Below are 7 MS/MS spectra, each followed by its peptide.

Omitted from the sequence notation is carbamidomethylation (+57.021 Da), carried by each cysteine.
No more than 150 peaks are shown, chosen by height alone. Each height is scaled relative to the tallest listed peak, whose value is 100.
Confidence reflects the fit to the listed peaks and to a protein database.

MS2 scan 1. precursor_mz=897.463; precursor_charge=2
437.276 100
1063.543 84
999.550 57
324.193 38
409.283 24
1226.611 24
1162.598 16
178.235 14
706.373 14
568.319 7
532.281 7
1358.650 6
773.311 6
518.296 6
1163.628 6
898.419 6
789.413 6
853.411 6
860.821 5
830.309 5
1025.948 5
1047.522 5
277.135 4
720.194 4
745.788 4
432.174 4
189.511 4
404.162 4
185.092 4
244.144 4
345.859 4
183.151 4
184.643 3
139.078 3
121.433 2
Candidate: (-17.03)-QVLLMYPIM(+15.99)STGNTVK [fairly high]
PTMs: cyclisation to pyroglutamate on the N-terminus and oxidation on M9
Bond coverage: 7 of 15
Fragment assignments: 518.296: y5, 706.373: y7, 853.411: y8, 1063.543: y10, 532.281: y10(2+), 1226.611: y11, 324.193: b3, 437.276: b4, 568.319: b5, 789.413: y8-CH4SO, 999.550: y10-CH4SO, 409.283: a4

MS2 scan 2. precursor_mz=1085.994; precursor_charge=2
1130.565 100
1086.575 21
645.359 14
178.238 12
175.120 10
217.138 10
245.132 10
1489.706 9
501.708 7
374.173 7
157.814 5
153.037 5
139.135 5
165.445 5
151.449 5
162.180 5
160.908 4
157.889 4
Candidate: MIEFYDNQPCIDLIEDR [fairly high]
PTMs: only the fixed ones
Bond coverage: 5 of 16
Fragment assignments: 175.120: y1, 645.359: y5, 1130.565: y9, 245.132: b2, 374.173: b3, 217.138: a2

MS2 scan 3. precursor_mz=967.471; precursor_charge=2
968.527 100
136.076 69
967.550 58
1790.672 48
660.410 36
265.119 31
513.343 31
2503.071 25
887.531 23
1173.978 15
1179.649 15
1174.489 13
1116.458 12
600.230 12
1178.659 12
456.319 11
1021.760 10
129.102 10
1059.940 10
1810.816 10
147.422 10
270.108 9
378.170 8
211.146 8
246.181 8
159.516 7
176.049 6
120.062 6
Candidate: YEDGYQYQNIFGPLVK [fairly high]
PTMs: none
Bond coverage: 6 of 15
Fragment assignments: 246.181: y2, 456.319: y4, 513.343: y5, 660.410: y6, 887.531: y8, 1178.659: y10, 129.102: y1-H2O, 265.119: a2, 211.146: int(PL), 136.076: Imm-Y

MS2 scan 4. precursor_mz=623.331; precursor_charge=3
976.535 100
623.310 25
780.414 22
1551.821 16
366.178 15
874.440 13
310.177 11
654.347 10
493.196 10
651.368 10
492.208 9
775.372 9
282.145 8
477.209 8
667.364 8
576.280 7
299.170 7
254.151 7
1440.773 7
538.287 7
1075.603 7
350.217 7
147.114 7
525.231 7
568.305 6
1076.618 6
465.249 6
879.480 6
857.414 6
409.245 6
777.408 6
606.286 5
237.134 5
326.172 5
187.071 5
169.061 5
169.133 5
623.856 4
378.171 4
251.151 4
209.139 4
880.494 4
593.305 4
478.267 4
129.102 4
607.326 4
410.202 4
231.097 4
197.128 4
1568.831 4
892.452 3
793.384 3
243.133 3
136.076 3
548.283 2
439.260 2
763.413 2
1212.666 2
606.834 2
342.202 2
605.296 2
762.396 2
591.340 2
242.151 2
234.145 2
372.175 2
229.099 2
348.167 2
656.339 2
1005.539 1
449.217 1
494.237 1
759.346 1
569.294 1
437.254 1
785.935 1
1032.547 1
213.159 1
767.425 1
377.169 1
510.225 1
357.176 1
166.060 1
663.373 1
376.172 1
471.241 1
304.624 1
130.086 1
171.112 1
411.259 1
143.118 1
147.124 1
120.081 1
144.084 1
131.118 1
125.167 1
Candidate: EGLQDIHVPVEIEVYK [high]
PTMs: none
Bond coverage: 14 of 15
Fragment assignments: 147.114: y1, 310.177: y2, 409.245: y3, 538.287: y4, 651.368: y5, 780.414: y6, 879.480: y7, 976.535: y8, 1075.603: y9, 1212.666: y10, 606.834: y10(2+), 663.373: y11(2+), 1440.773: y12, 1568.831: y13, 187.071: b2, 793.384: b7, 892.452: b8, 129.102: y1-H2O, 130.086: y1-NH3, 762.396: y6-H2O, 169.061: b2-H2O, 282.145: b3-H2O, 410.202: b4-H2O, 525.231: b5-H2O, 775.372: b7-H2O, 874.440: b8-H2O, 143.118: int(GL-CO), 169.133: int(VP-CO), 171.112: int(GL), 197.128: int(VP), 209.139: int(HV-CO), 237.134: int(HV), 242.151: int(LQ), 243.133: int(EI), 251.151: int(IH), 299.170: int(GLQ), 326.172: int(PVE), 342.202: int(VEI), 350.217: int(IHV), 357.176: int(LQD), 366.178: int(DIH), 372.175: int(EIE), 465.249: int(DIHV), 494.237: int(QDIH), 667.364: int(PVEIEV), 136.076: Imm-Y

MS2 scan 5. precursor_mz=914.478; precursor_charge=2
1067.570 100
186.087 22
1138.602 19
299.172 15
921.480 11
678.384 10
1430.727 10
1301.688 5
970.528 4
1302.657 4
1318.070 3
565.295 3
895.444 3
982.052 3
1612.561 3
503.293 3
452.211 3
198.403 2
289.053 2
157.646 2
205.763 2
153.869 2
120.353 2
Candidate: GQLVEYAPPEQLLQDK [fairly high]
PTMs: none
Bond coverage: 8 of 15
Fragment assignments: 503.293: y4, 970.528: y8, 1067.570: y9, 1138.602: y10, 1301.688: y11, 1430.727: y12, 186.087: b2, 299.172: b3, 452.211: int(PPEQ), 565.295: int(PPEQL), 678.384: int(PPEQLL)

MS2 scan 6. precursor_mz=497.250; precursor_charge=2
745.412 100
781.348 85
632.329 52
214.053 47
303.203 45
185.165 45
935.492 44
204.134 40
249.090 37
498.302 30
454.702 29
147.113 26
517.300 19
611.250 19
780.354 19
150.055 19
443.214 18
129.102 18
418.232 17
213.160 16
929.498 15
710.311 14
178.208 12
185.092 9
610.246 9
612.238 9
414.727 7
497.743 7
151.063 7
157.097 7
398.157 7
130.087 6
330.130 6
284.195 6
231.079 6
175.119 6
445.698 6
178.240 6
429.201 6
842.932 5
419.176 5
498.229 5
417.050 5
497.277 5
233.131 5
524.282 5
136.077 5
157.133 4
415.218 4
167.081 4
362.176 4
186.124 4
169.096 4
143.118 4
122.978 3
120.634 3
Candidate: TM(+15.99)IDVDVGK [high]
PTMs: oxidation on M2
Bond coverage: 7 of 8
Fragment assignments: 147.113: y1, 204.134: y2, 303.203: y3, 418.232: y4, 517.300: y5, 632.329: y6, 745.412: y7, 249.090: b2, 362.176: b3, 129.102: y1-H2O, 130.087: y1-NH3, 186.124: y2-H2O, 185.092: b2-CH4SO, 231.079: b2-H2O, 330.130: int(DVD), 429.201: int(DVDV), 443.214: int(IDVD)

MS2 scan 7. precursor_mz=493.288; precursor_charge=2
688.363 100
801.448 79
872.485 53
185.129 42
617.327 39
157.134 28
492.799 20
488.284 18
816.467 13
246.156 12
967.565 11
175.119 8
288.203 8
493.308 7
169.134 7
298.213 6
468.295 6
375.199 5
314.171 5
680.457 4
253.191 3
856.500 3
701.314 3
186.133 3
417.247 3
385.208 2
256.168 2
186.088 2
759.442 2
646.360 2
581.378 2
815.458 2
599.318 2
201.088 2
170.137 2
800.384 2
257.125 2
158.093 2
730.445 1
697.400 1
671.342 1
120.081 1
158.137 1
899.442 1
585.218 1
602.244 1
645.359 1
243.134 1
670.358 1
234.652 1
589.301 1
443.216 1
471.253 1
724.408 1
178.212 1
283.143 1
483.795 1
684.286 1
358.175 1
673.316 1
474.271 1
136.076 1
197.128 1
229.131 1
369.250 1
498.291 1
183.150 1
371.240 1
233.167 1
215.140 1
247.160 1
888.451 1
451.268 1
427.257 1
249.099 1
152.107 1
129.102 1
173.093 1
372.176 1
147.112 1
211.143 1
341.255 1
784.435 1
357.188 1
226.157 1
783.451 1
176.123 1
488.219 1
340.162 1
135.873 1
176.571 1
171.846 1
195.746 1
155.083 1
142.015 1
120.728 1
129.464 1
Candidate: IAIAELEAR [high]
PTMs: none
Bond coverage: 8 of 8
Fragment assignments: 175.119: y1, 246.156: y2, 375.199: y3, 488.284: y4, 617.327: y5, 688.363: y6, 801.448: y7, 872.485: y8, 185.129: b2, 298.213: b3, 369.250: b4, 498.291: b5, 158.093: y1-NH3, 229.131: y2-NH3, 357.188: y3-H2O, 358.175: y3-NH3, 471.253: y4-NH3, 599.318: y5-H2O, 670.358: y6-H2O, 671.342: y6-NH3, 157.134: a2, 341.255: a4, 173.093: int(AE-CO), 201.088: int(AE), 215.140: int(EL-CO), 243.134: int(EL), 256.168: int(AIA), 314.171: int(IAE), 372.176: int(ELE), 385.208: int(AIAE), 427.257: int(IAEL), 443.216: int(AELE), 158.137: a2+i, 176.123: y1+i, 186.133: b2+i, 247.160: y2+i

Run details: Organisms in this study: Spodoptera frugiperda and Trichoplusia ni. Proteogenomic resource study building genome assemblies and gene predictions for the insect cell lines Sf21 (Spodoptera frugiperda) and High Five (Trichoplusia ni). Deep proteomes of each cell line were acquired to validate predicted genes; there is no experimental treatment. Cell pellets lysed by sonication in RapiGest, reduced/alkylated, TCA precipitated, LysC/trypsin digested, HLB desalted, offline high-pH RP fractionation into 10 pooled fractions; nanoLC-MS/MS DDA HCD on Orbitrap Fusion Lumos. The digest was prepared with trypsin. Note that fragments of known charge are reported as if singly charged.